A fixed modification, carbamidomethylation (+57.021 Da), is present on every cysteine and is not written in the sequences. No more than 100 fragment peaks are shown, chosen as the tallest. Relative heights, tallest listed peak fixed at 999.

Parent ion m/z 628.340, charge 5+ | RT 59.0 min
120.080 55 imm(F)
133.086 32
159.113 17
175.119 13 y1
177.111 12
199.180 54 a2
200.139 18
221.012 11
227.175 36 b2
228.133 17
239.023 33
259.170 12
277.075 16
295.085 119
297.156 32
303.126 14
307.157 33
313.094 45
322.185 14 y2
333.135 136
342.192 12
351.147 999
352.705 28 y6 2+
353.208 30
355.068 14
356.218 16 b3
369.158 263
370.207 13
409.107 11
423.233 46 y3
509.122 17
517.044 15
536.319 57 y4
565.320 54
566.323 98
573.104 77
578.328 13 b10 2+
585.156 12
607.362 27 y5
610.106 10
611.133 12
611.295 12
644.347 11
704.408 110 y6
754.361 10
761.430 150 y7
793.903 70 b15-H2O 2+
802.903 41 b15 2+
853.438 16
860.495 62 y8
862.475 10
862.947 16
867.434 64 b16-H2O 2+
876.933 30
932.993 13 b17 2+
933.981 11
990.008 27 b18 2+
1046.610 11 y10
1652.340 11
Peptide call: LLEILAEHVHMSSGSFINISVVGPALTFR (near certain)
PTMs: none
Formula: C143H229N37O40S
Theoretical neutral mass: 3136.6743 Da
Explained intensity: 28%
Protein: Receptor-type tyrosine-protein phosphatase-like N (PTPRN, Q16849)
Residues: 489-517
Neutral mass: 3136.664 Da
Stretches of unproven order: I4-H10, M11-S15, F16-I17, S20-V21

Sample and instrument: The analysed material came from Homo sapiens. Peptides were produced with trypsin as the protease. Fragmentation technique: HCD.